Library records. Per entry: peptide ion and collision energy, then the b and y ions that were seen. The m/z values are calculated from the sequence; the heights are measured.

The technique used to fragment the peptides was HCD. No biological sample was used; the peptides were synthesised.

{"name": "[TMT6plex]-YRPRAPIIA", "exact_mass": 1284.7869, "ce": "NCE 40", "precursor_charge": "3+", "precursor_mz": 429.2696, "data": [[203.139,20,"y2"],[275.171,34,"b2++"],[323.697,2,"b3++"],[393.234,97,"b1"],[401.748,47,"b4++"],[437.266,17,"b5++"],[485.793,100,"b6++"],[542.335,34,"b7++"],[549.335,8,"b2"],[646.387,5,"b3"],[737.467,7,"y7"],[970.578,5,"b6"]]}

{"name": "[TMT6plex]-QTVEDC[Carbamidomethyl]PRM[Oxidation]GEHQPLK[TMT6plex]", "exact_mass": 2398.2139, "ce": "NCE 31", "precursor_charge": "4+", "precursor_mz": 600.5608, "data": [[245.184,2,"y2++"],[293.710,25,"y3++"],[357.739,1,"y4++"],[358.229,1,"b1"],[376.276,20,"y1"],[459.276,1,"b2"],[489.360,10,"y2"],[533.276,5,"y11+++"],[558.345,2,"b3"],[562.591,14,"b12+++"],[571.619,1,"y12+++"],[586.413,100,"y3"],[605.277,47,"b13+++"],[687.387,4,"b4"],[714.471,2,"y4"],[774.853,13,"b11++"],[802.414,12,"b5"],[843.382,37,"b12++"],[907.412,12,"b13++"]]}

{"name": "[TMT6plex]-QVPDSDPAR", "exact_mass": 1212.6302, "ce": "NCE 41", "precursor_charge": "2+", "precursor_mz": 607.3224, "data": [[175.119,34,"y1"],[246.156,2,"y2"],[343.209,100,"y3"],[358.229,53,"b1"],[457.297,31,"b2"],[545.268,10,"y5"],[669.377,11,"b4"],[757.348,6,"y7"],[856.416,5,"y8"],[871.436,22,"b6"]]}

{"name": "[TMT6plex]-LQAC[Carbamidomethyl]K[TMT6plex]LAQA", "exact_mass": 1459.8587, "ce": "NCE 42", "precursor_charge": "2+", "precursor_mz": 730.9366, "data": [[218.114,4,"y2"],[343.254,100,"b1"],[471.313,80,"b2"],[530.323,55,"b5++"],[542.350,39,"b3"],[586.865,42,"b6++"],[622.383,29,"b7++"],[686.413,10,"b8++"],[702.381,34,"b4"],[759.493,12,"y5"],[919.523,14,"y6"],[990.560,19,"y7"],[1059.639,6,"b5"],[1118.619,12,"y8"]]}